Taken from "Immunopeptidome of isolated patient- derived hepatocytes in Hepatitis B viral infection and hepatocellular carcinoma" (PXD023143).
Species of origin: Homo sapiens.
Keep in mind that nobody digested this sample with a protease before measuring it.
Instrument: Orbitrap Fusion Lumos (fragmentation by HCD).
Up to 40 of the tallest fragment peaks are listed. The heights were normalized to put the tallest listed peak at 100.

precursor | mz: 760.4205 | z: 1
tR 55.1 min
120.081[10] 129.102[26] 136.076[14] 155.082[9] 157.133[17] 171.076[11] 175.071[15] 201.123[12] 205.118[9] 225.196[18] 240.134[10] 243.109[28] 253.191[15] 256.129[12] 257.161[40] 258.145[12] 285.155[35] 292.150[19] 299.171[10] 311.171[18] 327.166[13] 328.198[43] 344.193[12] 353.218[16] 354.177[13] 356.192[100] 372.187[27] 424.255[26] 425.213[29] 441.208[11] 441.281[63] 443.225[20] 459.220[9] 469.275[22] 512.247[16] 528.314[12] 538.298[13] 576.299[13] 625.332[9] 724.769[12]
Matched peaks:
ion	m/z
y2 +SV	205.118
y3 +S	292.150
y7	576.299
b4	299.171
b5 +G	356.192
b6 +L	469.275
b7-H2O	538.298
b8-H2O	625.332
a2	157.133
a5	328.198
a6	441.281
internal-GLS-H2O	240.134
internal-GLS	258.145
internal-IGGG	285.155
Candidate: AIGGGLSSV
Confidence: 0.99
Chemical formula: C32H57N9O12
Intensity explained: 46%
Cleavages seen: 5 of 8
Precursor neutral mass: 759.413 Da
Stretches of unproven order: A1-I2, S8-V9